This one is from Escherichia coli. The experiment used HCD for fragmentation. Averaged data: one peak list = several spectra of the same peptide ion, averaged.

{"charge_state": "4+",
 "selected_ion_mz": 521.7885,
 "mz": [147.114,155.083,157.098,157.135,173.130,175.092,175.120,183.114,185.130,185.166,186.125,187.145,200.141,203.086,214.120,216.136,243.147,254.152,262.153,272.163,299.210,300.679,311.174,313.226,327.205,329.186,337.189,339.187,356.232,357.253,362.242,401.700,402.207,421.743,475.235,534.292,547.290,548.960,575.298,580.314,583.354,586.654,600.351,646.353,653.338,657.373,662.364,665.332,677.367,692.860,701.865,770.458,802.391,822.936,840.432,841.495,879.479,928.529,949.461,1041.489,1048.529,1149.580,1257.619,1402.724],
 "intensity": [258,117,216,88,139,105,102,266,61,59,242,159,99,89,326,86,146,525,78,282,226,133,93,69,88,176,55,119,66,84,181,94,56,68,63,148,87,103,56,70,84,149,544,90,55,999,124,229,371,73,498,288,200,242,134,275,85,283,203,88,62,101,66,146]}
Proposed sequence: VGGLLGGKPGVTVFHMGDSKK
Match confidence: 99%
PTMs: none | Formula: C93H154N26O26S | Calculated monoisotopic mass: 2083.1248 Da | Protein match: Isoaspartyl dipeptidase (iadA, P39377) | Position in protein: 187-207 | Organism: Escherichia coli
Ions assigned: y1 +K (147.114); y3 +SK (362.242); y5 +GD (534.292); y6 +M (665.332); y7 +H (802.391); y7^2 (401.700); y8 +F (949.461); y8^2 (475.235); y9 +V (1048.529); y10 +T (1149.580); y10^2 (575.298); y12^2 +GV (653.338); y13 +P (1402.724); y13^2 (701.865); y16^2 +GGK (822.936); y16^3 (548.960); y17^2 +L (879.479); y17^3 (586.654); y20^3 +GGL (662.364); b2 +VG (157.098); b3 +G (214.120); b4 +L (327.205); y13-H2O^2 (692.860); a3 (186.125); a4 (299.210); GGK internal (243.147); PGV internal (254.152); LGGK internal (356.232); y7^2 M+1 (402.207)